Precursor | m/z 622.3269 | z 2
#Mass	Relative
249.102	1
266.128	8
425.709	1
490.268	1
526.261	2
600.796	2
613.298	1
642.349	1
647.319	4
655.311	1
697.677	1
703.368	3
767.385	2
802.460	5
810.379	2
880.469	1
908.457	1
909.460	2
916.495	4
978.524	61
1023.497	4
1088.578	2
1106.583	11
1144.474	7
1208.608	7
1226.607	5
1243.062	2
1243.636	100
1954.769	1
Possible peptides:
1. HQPLLESTYR (0.90)
Modifications: none
Explained intensity: 75%
Observed mass: 1242.639 Da
What each peak is: precursor+ at 1243.636, y8+ at 978.524, y9+ at 1106.583, b2+ at 266.128, y4+ at 526.261, y9-H2O+ at 1088.578

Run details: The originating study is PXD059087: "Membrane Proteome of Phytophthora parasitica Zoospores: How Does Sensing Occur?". This one is from Phytophthora nicotianae. Sample details: material: zoospore flagella membrane fraction; time: zoospore stage; medium: V8 liquid medium, then 2% water agar for 7 days, zoospores released in water; extract: membrane-enriched (Mem-PER), SDS-PAGE gel band in-gel tryptic digest. Digestion protease: trypsin. Mass spectrometer: timsTOF Pro.